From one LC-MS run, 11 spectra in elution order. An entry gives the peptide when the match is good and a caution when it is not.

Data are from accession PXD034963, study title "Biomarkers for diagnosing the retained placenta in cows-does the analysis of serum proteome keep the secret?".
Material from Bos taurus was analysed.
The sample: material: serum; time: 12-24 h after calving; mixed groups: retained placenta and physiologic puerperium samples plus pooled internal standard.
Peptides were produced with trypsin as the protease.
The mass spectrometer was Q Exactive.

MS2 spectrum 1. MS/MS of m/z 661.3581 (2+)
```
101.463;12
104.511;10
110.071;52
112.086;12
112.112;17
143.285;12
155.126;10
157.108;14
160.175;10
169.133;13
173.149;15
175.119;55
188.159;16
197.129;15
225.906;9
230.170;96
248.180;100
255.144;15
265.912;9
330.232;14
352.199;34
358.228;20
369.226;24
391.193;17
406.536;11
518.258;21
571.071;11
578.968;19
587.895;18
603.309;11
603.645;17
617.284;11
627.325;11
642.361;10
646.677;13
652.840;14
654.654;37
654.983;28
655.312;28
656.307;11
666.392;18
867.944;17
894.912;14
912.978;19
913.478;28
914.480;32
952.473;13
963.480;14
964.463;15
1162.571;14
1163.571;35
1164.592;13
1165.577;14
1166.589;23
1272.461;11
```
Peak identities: 175.12: y1; 369.23: y3; 666.39: y6; 963.48: y8; 358.23: b1; 518.26: b2; 655.31: b3; 157.11: y1-H2O; 255.14: y2-NH3; 352.20: y3-NH3; 330.23: a1; 627.33: a3; 110.07: immonium H; 112.09: immonium R-NH3; 230.17: cleaved tag
Peptide matches:
- [TMT6plex]-QC[Carbamidomethyl]HPSLPPR via the M+1 peak (0.95)
Theoretical neutral mass: 1319.6971 Da
Intensity explained: 37%
Residues the ladder does not order: P4-L6

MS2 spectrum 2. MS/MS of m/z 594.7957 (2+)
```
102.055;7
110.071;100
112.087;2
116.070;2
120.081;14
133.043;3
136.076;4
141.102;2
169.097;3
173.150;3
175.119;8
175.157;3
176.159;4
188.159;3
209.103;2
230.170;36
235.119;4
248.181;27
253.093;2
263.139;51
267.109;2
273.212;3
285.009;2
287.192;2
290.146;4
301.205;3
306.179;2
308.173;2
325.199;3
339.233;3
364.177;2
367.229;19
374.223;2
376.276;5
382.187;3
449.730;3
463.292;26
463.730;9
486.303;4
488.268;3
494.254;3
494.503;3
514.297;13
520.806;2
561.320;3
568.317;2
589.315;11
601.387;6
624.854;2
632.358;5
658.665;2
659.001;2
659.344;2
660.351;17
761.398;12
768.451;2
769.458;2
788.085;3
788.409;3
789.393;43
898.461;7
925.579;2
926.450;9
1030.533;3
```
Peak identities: 263.14: y2; 287.19: b1; 374.22: b2; 488.27: b4; 589.32: b5; 660.35: b6; 789.39: b7; 926.45: b8; 463.73: b8++; 382.19: y3-H2O; 561.32: a5; 632.36: a6; 761.40: a7; 898.46: a8; 235.12: int HP; 267.11: int EH; 102.06: immonium E; 110.07: immonium H; 120.08: immonium F; 230.17: cleaved tag
Peptide matches:
- [TMT6plex]-GSGGTAEHPF (0.99)
Theoretical neutral mass: 1187.5774 Da
Precursor error: -0.5 ppm
Intensity explained: 63%
From protein: Alpha-2-macroglobulin (A2M, Q7SIH1)
Organism: Bos taurus
Residues the ladder does not order: P9-F10

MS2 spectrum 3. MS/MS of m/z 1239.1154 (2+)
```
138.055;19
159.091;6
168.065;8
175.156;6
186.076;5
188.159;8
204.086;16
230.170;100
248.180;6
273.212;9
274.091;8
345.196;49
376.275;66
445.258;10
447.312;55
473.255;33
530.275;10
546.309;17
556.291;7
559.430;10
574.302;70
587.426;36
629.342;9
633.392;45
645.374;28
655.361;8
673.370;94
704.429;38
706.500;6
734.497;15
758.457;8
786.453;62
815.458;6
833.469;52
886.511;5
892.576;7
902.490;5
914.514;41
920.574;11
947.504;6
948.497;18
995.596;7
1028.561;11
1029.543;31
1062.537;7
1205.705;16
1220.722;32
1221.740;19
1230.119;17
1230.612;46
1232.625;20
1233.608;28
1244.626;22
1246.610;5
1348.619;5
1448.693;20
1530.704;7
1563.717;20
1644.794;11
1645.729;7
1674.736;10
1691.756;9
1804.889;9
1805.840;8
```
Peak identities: 376.28: y1; 447.31: y2; 633.39: y3; 704.43: y4; 833.47: y5; 948.50: y6; 1062.54: y7; 1233.61: y9; 1348.62: y10; 1563.72: y12; 345.20: b1; 473.26: b2; 574.30: b3; 673.37: b4; 786.45: b5; 914.51: b6; 1028.56: b7; 1244.63: b9; 815.46: y5-H2O; 1674.74: y13-NH3; 556.29: b3-H2O; 655.36: b4-H2O; 445.26: a2; 546.31: a3; 645.37: a4; 758.46: a5; 886.51: a6; 1230.12: p-H2O++; 1230.61: p-NH3++; 159.09: immonium W; 230.17: cleaved tag
Peptide matches:
- [TMT6plex]-DQTVIQNTDGNNN[Deamidated]EAWAK[TMT6plex] (0.95)
Theoretical neutral mass: 2476.2236 Da
Precursor error: -3.0 ppm
Intensity explained: 71%
From protein: Serotransferrin (TF, Q29443)
Organism: Bos taurus
Residues the ladder does not order: G10-N11

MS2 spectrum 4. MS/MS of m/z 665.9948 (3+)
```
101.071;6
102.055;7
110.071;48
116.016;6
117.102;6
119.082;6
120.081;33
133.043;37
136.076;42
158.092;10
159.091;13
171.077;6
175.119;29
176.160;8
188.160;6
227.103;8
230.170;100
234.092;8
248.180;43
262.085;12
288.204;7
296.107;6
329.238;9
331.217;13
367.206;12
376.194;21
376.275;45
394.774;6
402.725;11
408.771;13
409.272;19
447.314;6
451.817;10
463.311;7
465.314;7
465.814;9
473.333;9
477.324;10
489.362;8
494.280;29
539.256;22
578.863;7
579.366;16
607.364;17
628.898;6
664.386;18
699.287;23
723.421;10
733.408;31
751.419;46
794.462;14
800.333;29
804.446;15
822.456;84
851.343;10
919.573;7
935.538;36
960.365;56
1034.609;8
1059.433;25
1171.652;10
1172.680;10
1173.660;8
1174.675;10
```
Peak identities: 175.12: y1; 376.19: y4; 539.26: y5; 699.29: y6; 800.33: y7; 960.37: y8; 1059.43: y9; 331.22: b1; 494.28: b2; 607.36: b3; 664.39: b4; 751.42: b5; 822.46: b6; 935.54: b7; 1034.61: b8; 158.09: y1-NH3; 733.41: b5-H2O; 804.45: b6-H2O; 579.37: a3; 723.42: a5; 794.46: a6; 234.09: int C[Carbamidomethyl]T-CO; 262.09: int C[Carbamidomethyl]T; 133.04: immonium C(cam); 136.08: immonium Y; 230.17: cleaved tag
Peptide matches:
- [TMT6plex]-TYLGSALVC[Carbamidomethyl]TC[Carbamidomethyl]YGGSR via the M+2 peak (0.99)
Theoretical neutral mass: 1992.9600 Da
Intensity explained: 62%
From protein: Fibronectin (FN1, P07589)
Organism: Bos taurus
Residues the ladder does not order: G13-S15

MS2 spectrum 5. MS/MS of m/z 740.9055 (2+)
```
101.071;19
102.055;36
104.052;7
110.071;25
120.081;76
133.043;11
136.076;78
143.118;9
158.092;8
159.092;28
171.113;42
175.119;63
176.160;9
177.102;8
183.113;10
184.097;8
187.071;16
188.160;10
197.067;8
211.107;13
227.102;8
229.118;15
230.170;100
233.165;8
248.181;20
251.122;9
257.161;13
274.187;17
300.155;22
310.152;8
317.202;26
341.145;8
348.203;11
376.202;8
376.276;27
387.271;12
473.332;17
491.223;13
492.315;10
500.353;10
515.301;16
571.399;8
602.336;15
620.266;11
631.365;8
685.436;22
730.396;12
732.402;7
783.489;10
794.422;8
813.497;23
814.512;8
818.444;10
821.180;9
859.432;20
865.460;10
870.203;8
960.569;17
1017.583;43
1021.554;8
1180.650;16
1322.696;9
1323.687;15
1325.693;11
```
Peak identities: 175.12: y1; 274.19: y2; 317.20: b1; 631.37: b4; 794.42: b5; 865.46: b6; 1021.55: b8; 158.09: y1-NH3; 257.16: y2-NH3; 732.40: p-NH3++; 136.08: immonium Y; 159.09: immonium W; 230.17: cleaved tag
Peptide matches:
- [TMT6plex]-SLSNYAVGWVR (0.99)
Theoretical neutral mass: 1479.8037 Da
Precursor error: -4.9 ppm
Intensity explained: 32%
From protein: Ig heavy chain variable region (A0A6B9SDY5)
Organism: Bos taurus
Residues the ladder does not order: L2-N4, V7-G8

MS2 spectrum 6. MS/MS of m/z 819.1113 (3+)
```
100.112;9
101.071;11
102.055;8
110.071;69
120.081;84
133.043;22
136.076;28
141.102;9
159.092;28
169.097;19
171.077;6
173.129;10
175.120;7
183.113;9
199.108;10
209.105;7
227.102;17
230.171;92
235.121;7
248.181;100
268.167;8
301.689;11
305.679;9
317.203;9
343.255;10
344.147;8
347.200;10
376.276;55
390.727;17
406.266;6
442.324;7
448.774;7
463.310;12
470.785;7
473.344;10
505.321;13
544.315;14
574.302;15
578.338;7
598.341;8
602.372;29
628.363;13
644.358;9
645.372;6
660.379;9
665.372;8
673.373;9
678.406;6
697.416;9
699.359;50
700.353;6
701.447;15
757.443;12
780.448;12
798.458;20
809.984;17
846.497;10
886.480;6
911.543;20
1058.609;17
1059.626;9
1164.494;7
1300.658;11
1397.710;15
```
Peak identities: 376.28: y1; 644.36: y4; 757.44: y5; 886.48: y6; 1300.66: y10; 1397.71: y11; 699.36: y11++; 317.20: b1; 598.34: b4; 697.42: b5; 798.46: b6; 911.54: b7; 1058.61: b8; 780.45: b6-H2O; 102.06: immonium E; 120.08: immonium F; 230.17: cleaved tag
Peptide matches:
- [TMT6plex]-SPPSVTLFPPSTEELNGN[Ammonia-loss]K[TMT6plex] (0.35)
- [TMT6plex]-SPPSVTLFPPSTEELN[Ammonia-loss]GNK[TMT6plex] (0.35)
Positional isomers that this scan does not fully resolve.

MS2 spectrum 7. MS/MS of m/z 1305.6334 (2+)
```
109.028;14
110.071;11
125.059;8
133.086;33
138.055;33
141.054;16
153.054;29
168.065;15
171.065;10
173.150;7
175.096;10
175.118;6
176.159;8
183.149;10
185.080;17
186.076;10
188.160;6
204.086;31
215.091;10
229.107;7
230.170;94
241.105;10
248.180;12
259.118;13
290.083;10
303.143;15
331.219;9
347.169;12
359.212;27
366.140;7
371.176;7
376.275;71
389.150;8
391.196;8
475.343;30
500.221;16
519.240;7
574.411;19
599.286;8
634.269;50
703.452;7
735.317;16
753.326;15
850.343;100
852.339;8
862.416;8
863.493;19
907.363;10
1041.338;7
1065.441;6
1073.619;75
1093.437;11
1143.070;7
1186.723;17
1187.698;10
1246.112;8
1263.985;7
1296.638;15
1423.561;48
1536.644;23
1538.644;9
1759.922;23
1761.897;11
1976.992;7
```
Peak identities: 376.28: y1; 475.34: y2; 574.41: y3; 703.45: y4; 1073.62: y7; 1759.92: y13; 359.21: b1; 519.24: b2; 634.27: b3; 735.32: b4; 850.34: b5; 907.36: b6; 1093.44: b7; 1423.56: b10; 1536.64: b11; 331.22: a1; 1065.44: a7; 371.18: int PIC[Carbamidomethyl]; 389.15: int C[Carbamidomethyl]EV; 599.29: int PIC[Carbamidomethyl]EV; 230.17: cleaved tag
Peptide matches:
- [TMT6plex]-EC[Carbamidomethyl]DTN[Deamidated]GWTNDIPIC[Carbamidomethyl]EVVK[TMT6plex] via the M+1 peak (0.90)
Theoretical neutral mass: 2608.2555 Da
Intensity explained: 55%
From protein: Complement factor H (CFH, Q28085)
Organism: Bos taurus
Residues the ladder does not order: T8-D10, P12-C14

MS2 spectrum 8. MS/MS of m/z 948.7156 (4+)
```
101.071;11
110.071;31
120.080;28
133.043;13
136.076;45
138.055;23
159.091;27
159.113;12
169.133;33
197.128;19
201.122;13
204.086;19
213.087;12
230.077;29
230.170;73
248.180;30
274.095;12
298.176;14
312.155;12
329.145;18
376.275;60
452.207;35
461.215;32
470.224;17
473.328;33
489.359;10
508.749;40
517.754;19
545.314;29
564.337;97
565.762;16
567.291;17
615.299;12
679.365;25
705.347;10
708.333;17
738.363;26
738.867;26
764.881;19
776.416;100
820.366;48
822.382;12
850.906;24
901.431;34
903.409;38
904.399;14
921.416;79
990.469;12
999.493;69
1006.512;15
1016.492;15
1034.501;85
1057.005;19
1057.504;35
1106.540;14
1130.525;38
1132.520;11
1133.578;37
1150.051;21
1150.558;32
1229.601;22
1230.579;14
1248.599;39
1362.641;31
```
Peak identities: 376.28: y1; 564.34: y3; 545.31: b3; 705.35: b4; 820.37: b5; 921.42: b6; 1034.50: b7; 1133.58: b8; 1248.60: b9; 1362.64: b10; 903.41: b6-H2O; 1016.49: b7-H2O; 1230.58: b9-H2O; 1006.51: a7; 298.18: int PVT; 312.16: int VDP; 329.15: int VDN; 470.22: int PVTGD; 110.07: immonium H; 133.04: immonium C(cam); 159.09: immonium W; 230.17: cleaved tag
Peptide matches:
- [TMT6plex]-SLDC[Carbamidomethyl]DTLVDNISVDPVTGDLWVGC[Carbamidomethyl]H[Oxidation]PNGMK[TMT6plex] via the M+3 peak (0.35)
- [TMT6plex]-SLDC[Carbamidomethyl]DTLVDNISVDPVTGDLW[Oxidation]VGC[Carbamidomethyl]HPNGMK[TMT6plex] via the M+3 peak (0.20)
- [TMT6plex]-SLDC[Carbamidomethyl]DTLVDNISVDPVTGDLWVGC[Carbamidomethyl]HP[Oxidation]NGMK[TMT6plex] via the M+3 peak (0.15)
- [TMT6plex]-SLDC[Carbamidomethyl]DTLVDNISVDP[Oxidation]VTGDLWVGC[Carbamidomethyl]HPNGMK[TMT6plex] via the M+3 peak (0.15)
Positional isomers that this scan does not fully resolve.
From protein: Paraoxonase (PON1, Q2KIW1)
Organism: Bos taurus

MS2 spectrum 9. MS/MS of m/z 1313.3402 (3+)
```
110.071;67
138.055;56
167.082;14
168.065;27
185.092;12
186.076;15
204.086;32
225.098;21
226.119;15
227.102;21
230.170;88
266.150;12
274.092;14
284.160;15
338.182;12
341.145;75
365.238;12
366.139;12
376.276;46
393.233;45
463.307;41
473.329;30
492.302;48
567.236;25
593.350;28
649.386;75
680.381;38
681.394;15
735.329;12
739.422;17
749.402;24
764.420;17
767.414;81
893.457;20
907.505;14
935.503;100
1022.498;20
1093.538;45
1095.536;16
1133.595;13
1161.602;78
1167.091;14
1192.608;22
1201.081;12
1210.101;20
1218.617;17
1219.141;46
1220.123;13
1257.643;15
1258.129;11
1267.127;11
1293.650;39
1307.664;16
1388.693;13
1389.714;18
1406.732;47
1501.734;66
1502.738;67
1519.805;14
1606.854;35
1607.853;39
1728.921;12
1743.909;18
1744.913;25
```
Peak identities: 376.28: y1; 463.31: y2; 649.39: y3; 764.42: y4; 893.46: y5; 1022.50: y6; 1093.54: y7; 1192.61: y8; 1293.65: y9; 1406.73: y10; 1519.81: y11; 1606.85: y12; 1743.91: y13; 1388.69: y22++; 393.23: b1; 492.30: b2; 593.35: b3; 680.38: b4; 767.41: b5; 935.50: b7; 1161.60: b9; 1501.73: b12; 1389.71: y10-NH3; 749.40: b5-H2O; 1201.08: b20-NH3++; 365.24: a1; 739.42: a5; 907.51: a7; 1133.60: a9; 167.08: int SP-H2O; 185.09: int SP; 225.10: int HS; 226.12: int PQ; 227.10: int PE; 266.15: int PAP; 284.16: int PSV; 338.18: int HSI; 341.15: int PQD; 567.24: int PEPQD; 110.07: immonium H; 230.17: cleaved tag; 1502.74: b12 isotope; 1607.85: y12 isotope; 1744.91: y13 isotope
Peptide matches:
- [TMT6plex]-YVTSSPAPEPQDPSVYFVHSILTVAEEDWSK[TMT6plex] via the M+1 peak (0.90)
Theoretical neutral mass: 3935.9875 Da
Intensity explained: 79%
Residues the ladder does not order: P6-A7, P8-E9, P10-D12, P13-V18

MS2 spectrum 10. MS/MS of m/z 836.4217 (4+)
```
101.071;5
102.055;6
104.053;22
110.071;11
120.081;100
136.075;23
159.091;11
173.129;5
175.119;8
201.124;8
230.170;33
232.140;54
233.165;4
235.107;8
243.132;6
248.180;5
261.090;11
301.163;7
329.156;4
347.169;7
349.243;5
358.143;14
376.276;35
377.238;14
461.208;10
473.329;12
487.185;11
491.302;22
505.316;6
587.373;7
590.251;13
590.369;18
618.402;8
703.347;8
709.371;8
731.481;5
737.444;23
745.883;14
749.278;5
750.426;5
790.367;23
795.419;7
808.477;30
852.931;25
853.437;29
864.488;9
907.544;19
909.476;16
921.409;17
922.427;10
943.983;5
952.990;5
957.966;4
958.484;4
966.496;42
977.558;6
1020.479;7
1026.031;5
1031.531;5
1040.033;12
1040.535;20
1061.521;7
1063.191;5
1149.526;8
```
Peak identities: 175.12: y1; 232.14: y2; 347.17: y3; 461.21: y4; 590.25: y5; 703.35: y6; 790.37: y7; 921.41: y8; 1020.48: y9; 1149.53: y10; 377.24: b1; 587.37: b3; 864.49: b5; 977.56: b6; 745.88: b11++; 795.42: b12++; 852.93: b13++; 909.48: b14++; 966.50: b15++; 1040.03: b16++; 329.16: y3-H2O; 1031.53: b16-NH3++; 349.24: a1; 173.13: int SL-CO; 201.12: int SL; 243.13: int LE; 102.06: immonium E; 104.05: immonium M; 110.07: immonium H; 120.08: immonium F; 136.08: immonium Y; 230.17: cleaved tag; 853.44: b13++ isotope; 1040.54: b16++ isotope
Peptide matches:
- [TMT6plex]-FPLYNLGFGHDVDLNFLEVMSLENN[Deamidated]GR via the M+2 peak (0.90)
Theoretical neutral mass: 3339.6437 Da
Intensity explained: 65%
From protein: Inter-alpha-trypsin inhibitor heavy chain H1 (ITIH1, Q0VCM5)
Organism: Bos taurus
Residues the ladder does not order: P2-L3, Y4-N5, G7-D11

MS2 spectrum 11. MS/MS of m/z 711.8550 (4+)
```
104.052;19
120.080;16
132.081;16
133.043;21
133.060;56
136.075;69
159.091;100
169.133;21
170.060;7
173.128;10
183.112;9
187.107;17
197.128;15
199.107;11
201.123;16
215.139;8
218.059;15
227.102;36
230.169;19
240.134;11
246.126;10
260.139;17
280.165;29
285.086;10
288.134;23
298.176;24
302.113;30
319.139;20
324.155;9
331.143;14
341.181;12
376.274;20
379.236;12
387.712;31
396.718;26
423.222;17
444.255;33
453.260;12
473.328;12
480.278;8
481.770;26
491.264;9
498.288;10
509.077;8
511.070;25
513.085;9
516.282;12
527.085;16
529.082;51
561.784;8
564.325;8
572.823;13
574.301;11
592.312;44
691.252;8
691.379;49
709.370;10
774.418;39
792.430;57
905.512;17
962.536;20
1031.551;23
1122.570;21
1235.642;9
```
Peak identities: 133.06: y1; 319.14: y2; 491.26: b3; 592.31: b4; 691.38: b5; 792.43: b6; 905.51: b7; 962.54: b8; 1122.57: b9; 1235.64: b10; 302.11: y2-NH3; 574.30: b4-H2O; 774.42: b6-H2O; 169.13: int PV-CO; 173.13: int TV-CO; 183.11: int TV-H2O; 187.11: int VS; 197.13: int PV; 199.11: int PE-CO; 201.12: int TV; 215.14: int TL; 218.06: int GC[Carbamidomethyl]; 227.10: int PE; 260.14: int TW-CO; 280.17: int PVT-H2O; 288.13: int TW; 298.18: int PVT; 324.16: int PEP; 331.14: int LGC[Carbamidomethyl]; 423.22: int PEPV; 498.29: int PVTVT; 104.05: immonium M; 133.04: immonium C(cam); 136.08: immonium Y; 159.09: immonium W; 230.17: cleaved tag
Peptide matches:
- [TMT6plex]-SSSTVTLGC[Carbamidomethyl]LVSSYMPEPVTVTWN (0.90)
Theoretical neutral mass: 2843.3924 Da
Precursor error: -0.5 ppm
Intensity explained: 67%
Residues the ladder does not order: S1-S3, V11-T22